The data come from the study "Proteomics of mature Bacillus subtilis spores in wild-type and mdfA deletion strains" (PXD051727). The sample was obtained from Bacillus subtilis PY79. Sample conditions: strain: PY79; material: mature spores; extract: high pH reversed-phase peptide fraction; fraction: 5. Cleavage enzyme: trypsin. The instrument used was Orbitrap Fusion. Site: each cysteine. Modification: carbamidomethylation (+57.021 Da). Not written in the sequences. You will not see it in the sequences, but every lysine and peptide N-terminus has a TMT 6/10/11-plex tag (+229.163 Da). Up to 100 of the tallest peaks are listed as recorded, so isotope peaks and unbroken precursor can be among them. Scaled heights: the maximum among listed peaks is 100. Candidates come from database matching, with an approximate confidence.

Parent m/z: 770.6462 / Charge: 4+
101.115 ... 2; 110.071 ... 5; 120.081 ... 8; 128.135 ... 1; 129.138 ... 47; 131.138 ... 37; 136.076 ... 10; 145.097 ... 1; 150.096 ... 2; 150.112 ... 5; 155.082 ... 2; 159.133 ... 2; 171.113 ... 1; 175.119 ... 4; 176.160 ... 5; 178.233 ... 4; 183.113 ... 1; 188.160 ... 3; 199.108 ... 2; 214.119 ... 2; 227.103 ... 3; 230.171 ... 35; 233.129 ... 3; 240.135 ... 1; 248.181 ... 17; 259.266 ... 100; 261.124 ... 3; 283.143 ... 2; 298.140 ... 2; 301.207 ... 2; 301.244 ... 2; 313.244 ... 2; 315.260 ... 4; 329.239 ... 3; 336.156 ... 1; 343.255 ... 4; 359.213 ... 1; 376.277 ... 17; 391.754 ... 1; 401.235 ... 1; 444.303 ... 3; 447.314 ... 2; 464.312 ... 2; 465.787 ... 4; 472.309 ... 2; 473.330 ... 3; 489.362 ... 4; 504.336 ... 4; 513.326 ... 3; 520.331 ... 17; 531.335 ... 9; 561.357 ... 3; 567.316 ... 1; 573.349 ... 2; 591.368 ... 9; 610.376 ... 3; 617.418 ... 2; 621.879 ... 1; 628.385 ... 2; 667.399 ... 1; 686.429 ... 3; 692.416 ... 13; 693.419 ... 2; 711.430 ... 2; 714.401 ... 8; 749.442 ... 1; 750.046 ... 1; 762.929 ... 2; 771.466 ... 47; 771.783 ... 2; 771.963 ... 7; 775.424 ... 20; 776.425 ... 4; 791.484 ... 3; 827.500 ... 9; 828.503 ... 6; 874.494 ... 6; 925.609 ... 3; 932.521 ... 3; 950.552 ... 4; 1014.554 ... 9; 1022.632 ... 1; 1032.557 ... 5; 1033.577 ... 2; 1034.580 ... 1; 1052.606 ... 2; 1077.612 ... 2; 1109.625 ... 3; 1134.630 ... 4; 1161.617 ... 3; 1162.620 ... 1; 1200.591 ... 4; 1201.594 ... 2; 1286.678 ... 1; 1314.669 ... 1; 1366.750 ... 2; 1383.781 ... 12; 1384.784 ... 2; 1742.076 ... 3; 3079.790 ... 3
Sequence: ITSPM[Oxidation]VGTFYASSSPEAGPYVTAGSK (confidence 0.90)
Modified residues: oxidation on M5
Formula: C132[13C]8H217N29[15N]2O44S
Precursor error: -2.2 ppm
Explained intensity: 44%
Protein: Biotin carboxyl carrier protein of acetyl-CoA carboxylase (accB, P49786)
Location: 84-109
Protein's organism: Bacillus subtilis
Measured neutral mass: 3078.556 Da
Residues the ladder does not order: G7-T8, F9-Y20, G24-S25
Fragment ions: imm(F) at 120.081, reporter ion at 128.135, reporter ion at 129.138, reporter ion at 131.138, imm(Y) at 136.076, whole tag at 230.171, int(PEA) at 298.140, a1+ at 315.260, b1+ at 343.255, y1+ at 376.277, b2+ at 444.303, b3-H2O+ at 513.326, y3+ at 520.331, b3+ at 531.335, y4+ at 591.368, b4-H2O+ at 610.376, b4+ at 628.385, y5+ at 692.416, y5+ iso1 at 693.419, b5-CH4SO+ at 711.430, b5+ at 775.424, b5+ iso1 at 776.425, y6+ at 791.484, b6+ at 874.494, b8-H2O+ at 1014.554, b8+ at 1032.557, b9-H2O+ at 1161.617, b9-H2O+ iso1 at 1162.620